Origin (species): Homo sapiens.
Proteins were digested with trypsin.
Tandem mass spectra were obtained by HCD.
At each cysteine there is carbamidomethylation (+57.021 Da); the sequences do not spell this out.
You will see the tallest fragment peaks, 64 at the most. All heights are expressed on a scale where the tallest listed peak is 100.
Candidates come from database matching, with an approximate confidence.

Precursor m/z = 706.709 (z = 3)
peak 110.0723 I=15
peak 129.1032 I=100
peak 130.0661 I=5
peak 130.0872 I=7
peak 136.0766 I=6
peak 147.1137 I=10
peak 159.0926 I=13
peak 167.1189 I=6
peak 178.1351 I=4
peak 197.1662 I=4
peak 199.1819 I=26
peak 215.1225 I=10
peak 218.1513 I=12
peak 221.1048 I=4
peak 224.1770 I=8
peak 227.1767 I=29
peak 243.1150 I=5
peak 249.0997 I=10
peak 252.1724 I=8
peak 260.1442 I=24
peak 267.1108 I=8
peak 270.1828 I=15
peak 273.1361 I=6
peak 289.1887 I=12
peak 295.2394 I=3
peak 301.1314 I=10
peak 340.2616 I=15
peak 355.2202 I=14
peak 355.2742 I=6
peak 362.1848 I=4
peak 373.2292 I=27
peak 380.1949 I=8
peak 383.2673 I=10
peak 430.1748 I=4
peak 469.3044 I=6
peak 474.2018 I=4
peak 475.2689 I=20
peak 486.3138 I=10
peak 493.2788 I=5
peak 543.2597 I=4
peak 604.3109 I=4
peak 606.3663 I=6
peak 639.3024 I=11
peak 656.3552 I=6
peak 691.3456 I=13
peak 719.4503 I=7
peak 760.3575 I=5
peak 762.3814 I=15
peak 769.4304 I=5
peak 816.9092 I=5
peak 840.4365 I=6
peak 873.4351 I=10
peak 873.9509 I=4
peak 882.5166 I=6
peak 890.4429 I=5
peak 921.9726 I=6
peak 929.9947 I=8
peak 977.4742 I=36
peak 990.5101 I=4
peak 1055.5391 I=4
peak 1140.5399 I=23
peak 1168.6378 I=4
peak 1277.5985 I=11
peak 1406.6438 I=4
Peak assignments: {"y1+": 147.11, "y2+": 218.15, "y3+": 289.19, "y4+": 475.27, "y5+": 604.31, "y6+": 691.35, "y7+": 762.38, "y8+": 890.44, "y9+": 977.47, "y10+": 1140.54, "y11+": 1277.60, "y11++": 639.30, "y12+": 1406.64, "y14++": 816.91, "y16++": 929.99, "b2+": 260.14, "b3+": 373.23, "b4+": 486.31, "y1-H2O+": 129.10, "y1-NH3+": 130.09, "b2-NH3+": 243.12, "b3-H2O+": 355.22, "int. LI-CO": 199.18, "int. LI": 227.18, "int. EH-H2O": 249.10, "int. EH": 267.11, "int. HY-CO": 273.14, "int. HY": 301.13, "int. LII": 340.26, "int. KLI": 355.27, "int. LEH-H2O": 362.18, "int. LEH": 380.19, "int. EHY": 430.17, "int. IILE": 469.30, "int. ASEW": 474.20, "int. ILEH": 493.28, "int. LEHY": 543.26, "immonium H": 110.07, "immonium Y": 136.08, "immonium W": 159.09}
Hits:
1) MKLIILEHYSQASEWAAK (99%)
Molecular formula: C97H152N24O27S; Calculated monoisotopic mass: 2117.0979 Da; Share of listed intensity explained: 78%; Protein: Glucosamine-6-phosphate deaminase 1 (GNPDA1, P46926); Position in protein: 1-18; Organism: Homo sapiens; Observed mass: 2117.105 Da; Residues the ladder does not order: M1-K2